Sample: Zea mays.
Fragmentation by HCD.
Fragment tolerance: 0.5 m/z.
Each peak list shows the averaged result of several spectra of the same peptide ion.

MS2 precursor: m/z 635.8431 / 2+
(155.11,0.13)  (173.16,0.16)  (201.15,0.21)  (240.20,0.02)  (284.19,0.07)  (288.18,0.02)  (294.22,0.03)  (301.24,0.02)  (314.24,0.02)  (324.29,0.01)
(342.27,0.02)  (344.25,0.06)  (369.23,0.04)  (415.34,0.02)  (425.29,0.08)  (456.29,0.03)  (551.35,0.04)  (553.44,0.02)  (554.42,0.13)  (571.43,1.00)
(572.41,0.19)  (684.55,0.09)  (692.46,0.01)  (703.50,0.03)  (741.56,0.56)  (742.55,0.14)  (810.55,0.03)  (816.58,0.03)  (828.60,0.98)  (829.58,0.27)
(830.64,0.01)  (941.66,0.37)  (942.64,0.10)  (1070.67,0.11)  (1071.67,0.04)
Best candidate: EAELSGIPLWR
Conf.: 0.99
Runners-up: none found
Calculated monoisotopic mass: 1269.6717 Da; Residues the ladder does not order: E1-A2, P8-R11
Labelled peaks:
(155.11,0.13) [?]  (173.16,0.16) [a2]  (201.15,0.21) [b2]  (240.20,0.02) [?]  (284.19,0.07) [?]  (288.18,0.02) [?]  (294.22,0.03) [?]  (301.24,0.02) [?]  (314.24,0.02) [?]  (324.29,0.01) [?]
(342.27,0.02) [?]  (344.25,0.06) [y2-17]  (369.23,0.04) [?]  (415.34,0.02) [a4]  (425.29,0.08) [b4-18]  (456.29,0.03) [y3-18]  (551.35,0.04) [?]  (553.44,0.02) [y4-18]  (554.42,0.13) [y4-17]  (571.43,1.00) [y4]
(572.41,0.19) [y4 M+1]  (684.55,0.09) [y5]  (692.46,0.01) [?]  (703.50,0.03) [?]  (741.56,0.56) [y6]  (742.55,0.14) [y6 M+1]  (810.55,0.03) [y7-18]  (816.58,0.03) [?]  (828.60,0.98) [y7]  (829.58,0.27) [y7 M+1]
(830.64,0.01) [?]  (941.66,0.37) [y8]  (942.64,0.10) [y8 M+1]  (1070.67,0.11) [y9]  (1071.67,0.04) [y9 M+1]